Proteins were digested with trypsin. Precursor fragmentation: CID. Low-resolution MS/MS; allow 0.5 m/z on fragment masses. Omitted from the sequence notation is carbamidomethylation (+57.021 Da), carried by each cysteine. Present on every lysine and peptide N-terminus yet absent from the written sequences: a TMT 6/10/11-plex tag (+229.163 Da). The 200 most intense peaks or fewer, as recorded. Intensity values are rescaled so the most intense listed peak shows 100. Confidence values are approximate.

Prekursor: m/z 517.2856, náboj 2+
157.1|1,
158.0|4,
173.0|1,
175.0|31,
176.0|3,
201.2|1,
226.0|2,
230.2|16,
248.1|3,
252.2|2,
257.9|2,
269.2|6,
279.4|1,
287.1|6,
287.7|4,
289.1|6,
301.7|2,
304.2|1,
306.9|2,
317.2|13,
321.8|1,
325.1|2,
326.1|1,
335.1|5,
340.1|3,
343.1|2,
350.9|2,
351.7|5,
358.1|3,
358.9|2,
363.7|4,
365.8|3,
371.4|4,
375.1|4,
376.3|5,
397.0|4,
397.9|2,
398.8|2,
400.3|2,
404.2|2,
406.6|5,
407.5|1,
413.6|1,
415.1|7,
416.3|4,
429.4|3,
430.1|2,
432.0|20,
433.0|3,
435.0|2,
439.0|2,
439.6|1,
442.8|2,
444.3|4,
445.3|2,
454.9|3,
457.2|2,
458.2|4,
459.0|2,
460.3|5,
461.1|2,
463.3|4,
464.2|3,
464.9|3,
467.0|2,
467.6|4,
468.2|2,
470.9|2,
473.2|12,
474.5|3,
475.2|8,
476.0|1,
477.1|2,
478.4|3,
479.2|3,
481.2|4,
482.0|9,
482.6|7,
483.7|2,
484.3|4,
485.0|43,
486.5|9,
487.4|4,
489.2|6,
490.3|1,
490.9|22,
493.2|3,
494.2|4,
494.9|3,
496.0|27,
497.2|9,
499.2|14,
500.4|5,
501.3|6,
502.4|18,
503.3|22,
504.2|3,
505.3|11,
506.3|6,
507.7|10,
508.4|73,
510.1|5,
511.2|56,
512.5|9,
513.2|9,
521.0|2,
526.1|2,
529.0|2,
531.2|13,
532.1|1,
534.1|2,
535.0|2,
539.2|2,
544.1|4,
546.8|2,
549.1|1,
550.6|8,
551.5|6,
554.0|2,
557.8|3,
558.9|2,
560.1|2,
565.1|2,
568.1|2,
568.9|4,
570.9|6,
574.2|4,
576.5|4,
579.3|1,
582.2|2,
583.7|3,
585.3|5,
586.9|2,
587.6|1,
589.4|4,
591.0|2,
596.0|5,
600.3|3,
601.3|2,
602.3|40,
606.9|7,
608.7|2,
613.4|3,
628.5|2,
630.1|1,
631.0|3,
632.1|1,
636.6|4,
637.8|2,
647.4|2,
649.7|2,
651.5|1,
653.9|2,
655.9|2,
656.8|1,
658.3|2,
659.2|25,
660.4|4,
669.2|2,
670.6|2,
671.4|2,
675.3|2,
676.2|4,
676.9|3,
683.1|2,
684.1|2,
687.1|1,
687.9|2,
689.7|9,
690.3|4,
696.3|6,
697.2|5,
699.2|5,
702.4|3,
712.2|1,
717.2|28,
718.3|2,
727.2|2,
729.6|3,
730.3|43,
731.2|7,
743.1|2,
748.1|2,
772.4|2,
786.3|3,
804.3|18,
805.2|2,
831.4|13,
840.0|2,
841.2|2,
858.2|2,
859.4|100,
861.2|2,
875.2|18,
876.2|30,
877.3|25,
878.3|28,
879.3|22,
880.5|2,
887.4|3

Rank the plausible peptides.
SWVGAER - secure, 99%

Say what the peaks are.
b6 = 859.4; precursor-H2O(2+) = 508.4; b5 = 730.3; b3 = 602.3; y1 = 175.0; y6 = 717.2; b4 = 659.2; b2 = 503.3; y4 = 432.0; b1 = 317.2; a6 = 831.4; y5 = 531.2; y5-H2O = 513.2; a2 = 475.2; b5 isotope = 731.2; a1 = 289.1; b4 isotope = 660.4; y3 = 375.1; y4 isotope = 433.0; b2 isotope = 504.2; y6 isotope = 718.3; y5 isotope = 532.1

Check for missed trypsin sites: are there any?
No, none.